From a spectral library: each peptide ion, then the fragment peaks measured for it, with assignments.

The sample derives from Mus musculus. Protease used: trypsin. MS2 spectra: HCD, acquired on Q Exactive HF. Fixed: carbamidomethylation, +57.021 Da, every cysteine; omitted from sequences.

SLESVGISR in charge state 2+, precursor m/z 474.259
173.128[100%] [a2], 747.396[37%] [y7], 175.118[35%] [y1], 120.081[33%], 201.122[30%] [b2],
618.356[27%] [y6], 129.102[27%], 432.253[25%] [y4], 263.138[21%], 136.075[18%],
147.112[15%], 130.086[14%], 570.334[11%], 212.102[10%], 215.138[8%] [internal-LE-CO],
158.092[8%] [y1-NH3], 531.323[8%] [y5], 130.065[8%], 588.349[8%], 729.384[7%] [y7-H2O],
199.180[6%], 187.107[6%] [internal-SV], 258.144[6%] [internal-GIS], 229.117[6%], 703.354[6%],
262.150[6%] [y2], 143.117[6%] [internal-GI-CO], 708.403[5%], 197.127[5%], 157.133[5%],
219.148[5%], 231.112[5%], 617.289[5%], 128.107[5%], 720.380[5%],
169.133[4%], 260.196[4%], 306.157[4%], 199.071[4%], 183.112[4%] [b2-H2O],
245.123[4%] [y2-NH3], 322.185[4%], 635.311[4%], 171.112[4%] [internal-GI], 632.323[4%],
167.081[4%], 129.065[4%], 201.086[4%], 185.128[4%], 187.143[4%],
243.133[4%] [internal-LE], 159.076[4%], 248.159[4%], 587.343[3%], 699.373[3%],
213.085[3%], 246.180[3%], 183.148[3%], 195.075[3%], 833.401[3%],
221.127[3%], 235.106[3%], 524.281[3%], 375.233[3%] [y3]
Assignment confidence: 99%

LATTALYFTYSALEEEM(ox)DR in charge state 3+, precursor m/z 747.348
136.075[100%] [Imm-Y], 120.080[62%] [Imm-F], 175.119[40%] [y1], 760.307[38%] [y6-CH4SO], 824.304[36%] [y6],
157.133[34%] [a2], 185.127[30%] [b2], 695.262[26%] [y5], 937.387[24%] [y7], 578.258[24%],
873.385[23%] [y7-CH4SO], 352.163[22%], 227.101[22%], 374.169[21%], 129.102[19%],
566.219[18%] [y4], 221.741[18%], 631.264[18%] [y5-CH4SO], 1095.459[17%] [y9], 1031.457[15%] [y9-CH4SO],
147.112[15%], 944.427[14%] [y8-CH4SO], 286.174[12%] [b3], 458.257[12%] [b5], 130.065[11%],
1008.417[11%] [y8], 233.090[11%], 243.132[11%] [internal-LE], 159.091[10%], 228.133[10%],
327.168[9%], 290.143[9%] [y2], 394.174[6%], 185.091[6%], 197.127[6%],
165.102[6%], 437.177[6%] [y3], 334.137[6%], 215.137[6%] [internal-LE-CO], 440.248[6%] [b5-H2O],
716.391[6%] [b7-H2O], 1194.526[6%] [y10-CH4SO], 201.122[5%], 304.973[5%], 422.237[5%],
553.332[5%] [b6-H2O], 130.086[5%], 173.091[5%] [internal-AT], 268.165[5%] [b3-H2O], 221.127[5%] [internal-FT-CO],
256.128[5%], 249.156[5%], 863.462[5%] [b8-H2O], 249.122[5%] [internal-FT], 211.143[5%],
283.142[5%], 742.302[5%], 195.074[5%], 502.221[4%] [y4-CH4SO], 226.082[4%],
237.122[4%], 874.402[4%], 373.179[4%] [y3-CH4SO], 185.165[4%]
Assignment confidence: 99%

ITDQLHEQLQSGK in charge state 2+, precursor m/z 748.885
688.334[100%], 129.102[80%] [y1-H2O], 175.118[60%], 147.112[55%] [y1], 837.383[53%],
291.164[52%] [y3], 230.113[42%], 1023.427[37%], 730.383[37%], 130.086[37%] [y1-NH3],
204.133[36%] [y2], 288.202[35%], 949.465[33%], 926.461[31%] [y8], 215.138[27%] [b2],
356.156[26%], 789.404[25%] [y7], 217.081[25%], 375.172[24%], 283.137[24%],
183.148[24%], 251.101[22%], 1122.494[22%], 187.143[22%] [a2], 734.371[21%],
285.119[20%], 671.335[20%], 261.198[20%], 965.468[19%] [b8], 1080.502[18%],
244.092[18%], 244.164[12%], 211.142[12%], 279.096[12%], 202.081[12%],
835.421[11%], 347.189[11%], 458.222[11%] [b4], 321.175[11%], 304.984[11%],
374.169[11%], 488.262[10%], 1193.548[10%], 1131.513[10%], 864.408[9%],
374.282[9%], 263.149[9%], 447.229[9%], 173.127[9%], 508.252[9%] [internal-QLHE],
1119.509[9%], 201.122[8%], 216.096[8%], 345.136[8%] [internal-TDQ], 303.131[8%],
487.254[8%], 333.187[8%], 932.452[8%], 647.341[7%], 1039.546[7%] [y9],
129.065[7%], 492.242[7%], 863.404[7%], 471.249[7%]
Assignment confidence: 99%